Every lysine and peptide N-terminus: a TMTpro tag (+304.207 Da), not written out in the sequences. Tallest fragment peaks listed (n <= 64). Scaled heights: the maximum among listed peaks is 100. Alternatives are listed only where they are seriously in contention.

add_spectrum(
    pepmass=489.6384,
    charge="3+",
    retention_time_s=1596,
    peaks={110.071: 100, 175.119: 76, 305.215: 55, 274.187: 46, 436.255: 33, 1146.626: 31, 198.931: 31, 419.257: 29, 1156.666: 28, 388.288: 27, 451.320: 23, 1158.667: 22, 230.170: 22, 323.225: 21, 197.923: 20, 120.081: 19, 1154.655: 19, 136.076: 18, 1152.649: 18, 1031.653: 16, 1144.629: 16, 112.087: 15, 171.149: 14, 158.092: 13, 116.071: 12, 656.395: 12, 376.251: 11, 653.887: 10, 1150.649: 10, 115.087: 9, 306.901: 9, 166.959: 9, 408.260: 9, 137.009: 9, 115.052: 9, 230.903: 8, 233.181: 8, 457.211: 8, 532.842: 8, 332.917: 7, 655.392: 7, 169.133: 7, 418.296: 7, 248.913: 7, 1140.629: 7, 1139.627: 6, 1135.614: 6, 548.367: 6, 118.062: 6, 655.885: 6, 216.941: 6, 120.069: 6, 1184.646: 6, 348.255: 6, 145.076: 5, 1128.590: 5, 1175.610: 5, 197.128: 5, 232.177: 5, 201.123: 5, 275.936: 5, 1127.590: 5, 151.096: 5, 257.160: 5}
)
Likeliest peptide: MPVKEVR (prob. 95%)
Modified residues: only the fixed ones; Theoretical neutral mass: 1465.8936 Da; Error: -0.2 ppm; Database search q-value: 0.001; Protein: GTP-binding protein 1 (GTPBP1, O00178); Precursor neutral mass: 1465.893 Da
Peak assignments:
112.087: Imm-R-NH3
158.092: y1-NH3
175.119: y1
257.160: y2-NH3
274.187: y2
305.215: cleaved tag
408.260: a1
436.255: b1
532.842: b4++
1031.653: y6

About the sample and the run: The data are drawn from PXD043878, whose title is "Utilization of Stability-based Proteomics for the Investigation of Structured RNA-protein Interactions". Sample organism: Homo sapiens. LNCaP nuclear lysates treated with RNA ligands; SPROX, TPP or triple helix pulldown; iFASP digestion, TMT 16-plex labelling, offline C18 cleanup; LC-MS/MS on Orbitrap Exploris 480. Conditions of this sample: strain: LNCaP; material: nuclear lysate. Digested with trypsin. Which instrument and fragmentation? Orbitrap Exploris 480 and HCD.